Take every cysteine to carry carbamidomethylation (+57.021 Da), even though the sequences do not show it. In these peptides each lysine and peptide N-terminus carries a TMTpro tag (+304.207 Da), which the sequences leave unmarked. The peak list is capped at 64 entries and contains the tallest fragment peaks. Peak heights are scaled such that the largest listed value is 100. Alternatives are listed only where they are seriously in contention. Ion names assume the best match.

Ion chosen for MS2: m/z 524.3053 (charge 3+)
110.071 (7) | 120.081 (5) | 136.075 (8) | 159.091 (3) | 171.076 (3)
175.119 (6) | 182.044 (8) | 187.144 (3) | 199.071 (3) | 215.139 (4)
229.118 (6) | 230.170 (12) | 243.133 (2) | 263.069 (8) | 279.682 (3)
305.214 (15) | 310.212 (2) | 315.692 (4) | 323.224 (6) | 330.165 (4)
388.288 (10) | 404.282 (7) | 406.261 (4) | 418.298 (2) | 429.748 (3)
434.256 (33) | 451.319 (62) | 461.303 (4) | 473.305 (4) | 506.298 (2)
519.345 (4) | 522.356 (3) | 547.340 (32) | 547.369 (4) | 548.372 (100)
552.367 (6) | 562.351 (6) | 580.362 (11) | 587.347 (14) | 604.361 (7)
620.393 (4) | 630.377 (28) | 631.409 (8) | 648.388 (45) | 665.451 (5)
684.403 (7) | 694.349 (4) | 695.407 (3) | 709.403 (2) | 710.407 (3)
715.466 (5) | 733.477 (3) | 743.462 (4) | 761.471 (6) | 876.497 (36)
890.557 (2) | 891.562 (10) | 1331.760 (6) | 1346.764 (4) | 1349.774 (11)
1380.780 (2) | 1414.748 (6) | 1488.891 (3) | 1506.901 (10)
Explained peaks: 451.32 = y1, 548.37 = y2, 695.41 = y3, 434.26 = b1, 547.34 = b2, 648.39 = b3, 761.47 = b4, 876.50 = b5, 631.41 = y3-CH4SO, 630.38 = b3-H2O, 743.46 = b4-H2O, 406.26 = a1, 519.35 = a2, 620.39 = a3, 733.48 = a4, 187.14 = internal LT-CO, 215.14 = internal LT, 229.12 = internal LD, 263.07 = internal DM(+15.99), 330.17 = internal TLD, 305.21 = cleaved tag
Peptide call: ELTLDM(+15.99)PK 0.99
Molecular formula: C57[13C]14H121N11[15N]4O21S
Calculated mass: 1569.8933 Da
Precursor error: +0.5 ppm
Matched intensity: 64%
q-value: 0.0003
Stretches of unproven order: none

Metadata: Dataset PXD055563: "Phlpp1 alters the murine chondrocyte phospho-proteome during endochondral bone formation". The specimen is from Mus musculus. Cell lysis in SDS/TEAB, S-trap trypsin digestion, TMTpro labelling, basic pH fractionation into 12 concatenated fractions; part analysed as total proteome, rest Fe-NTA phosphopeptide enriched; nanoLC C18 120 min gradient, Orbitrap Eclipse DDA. Experimental condition: material: chondrocytes; extract: total protein (unenriched); fraction: 02. Protein digestion was performed with trypsin.